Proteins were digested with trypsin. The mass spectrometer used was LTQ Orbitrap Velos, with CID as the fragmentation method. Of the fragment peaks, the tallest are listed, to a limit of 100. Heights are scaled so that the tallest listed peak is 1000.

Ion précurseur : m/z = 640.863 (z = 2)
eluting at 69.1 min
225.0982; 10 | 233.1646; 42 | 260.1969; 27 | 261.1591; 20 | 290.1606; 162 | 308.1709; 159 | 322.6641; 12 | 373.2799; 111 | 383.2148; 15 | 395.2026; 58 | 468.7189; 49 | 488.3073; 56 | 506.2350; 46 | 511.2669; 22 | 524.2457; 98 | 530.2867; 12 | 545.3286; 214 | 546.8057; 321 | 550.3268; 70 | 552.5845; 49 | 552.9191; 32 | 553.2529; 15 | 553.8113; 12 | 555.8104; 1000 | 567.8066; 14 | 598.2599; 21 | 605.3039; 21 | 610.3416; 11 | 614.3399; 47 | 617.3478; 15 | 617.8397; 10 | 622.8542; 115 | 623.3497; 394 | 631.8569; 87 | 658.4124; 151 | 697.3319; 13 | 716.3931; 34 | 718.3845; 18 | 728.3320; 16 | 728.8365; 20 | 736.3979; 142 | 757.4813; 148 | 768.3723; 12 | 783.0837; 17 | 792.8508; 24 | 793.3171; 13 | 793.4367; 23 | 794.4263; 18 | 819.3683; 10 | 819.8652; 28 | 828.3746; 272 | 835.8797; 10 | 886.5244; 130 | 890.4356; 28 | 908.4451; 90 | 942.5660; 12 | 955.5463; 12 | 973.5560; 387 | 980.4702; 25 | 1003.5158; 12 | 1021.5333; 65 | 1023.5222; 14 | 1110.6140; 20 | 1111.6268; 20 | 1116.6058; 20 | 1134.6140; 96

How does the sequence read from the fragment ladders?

From precursor m/z 640.863 and charge 2+, the neutral mass comes to 1279.711 Da.

y series, read from the C-terminus, beginning at water plus a proton (19.018):
y2 260.1969: +241.1791 = maybe K + L/I; order not shown
y3 373.2799: +113.0830 = L/I
y4 488.3073: +115.0274 = D
y5 545.3286: +57.0213 = G
y6 658.4124: +113.0838 = L/I
y7 757.4813: +99.0689 = V
y8 886.5244: +129.0431 = E
y9 973.5560: +87.0316 = S
y10 1110.6140: +137.0580 = H
Gap between the last y ion and the whole peptide (MH+): 170.10 = maybe A + V, or G + L/I; order not shown

We read the b series from the N-terminus, starting from a proton (1.007):
b? 308.1709: +307.1636 = residues not identified by this step
b? 395.2026: +87.0317 = S
b? 524.2457: +129.0431 = E
b? 736.3979: +212.1522 = maybe L/I + V; order not shown
b? 908.4451: +172.0472 = maybe D + G; order not shown
b? 1021.5333: +113.0882 = L/I
b? 1134.6140: +113.0807 = L/I
The last b ion falls 128.09 short of MH+ minus water, which corresponds to K

The steps fix [170.10]HSEVLGDLLK, where a mass stands for residues that they leave open. Any L could be I.

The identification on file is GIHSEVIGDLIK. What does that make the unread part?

GI weighs 170.106, for the gap of 170.10.
The peptide's calculated mass is 1279.714 Da.

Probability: 0.99
Peak assignments: 225.0982 is internal-HS | 260.1969 is y2 | 290.1606 is b3-18 | 308.1709 is b3 | 373.2799 is y3 | 395.2026 is b4 | 488.3073 is y4 | 506.2350 is b5-18 | 511.2669 is b10(2+) | 524.2457 is b5 | 545.3286 is y5 | 546.8057 is y10-18(2+) | 555.8104 is y10(2+) | 567.8066 is b11(2+) | 605.3039 is b6-18 | 631.8569 is prec-18(2+) | 658.4124 is y6 | 718.3845 is b7-18 | 736.3979 is b7 | 757.4813 is y7 | 886.5244 is y8 | 890.4356 is b9-18 | 908.4451 is b9 | 955.5463 is y9-18 | 973.5560 is y9 | 1003.5158 is b10-18 | 1021.5333 is b10 | 1110.6140 is y10 | 1111.6268 is y10+i | 1116.6058 is b11-18 | 1134.6140 is b11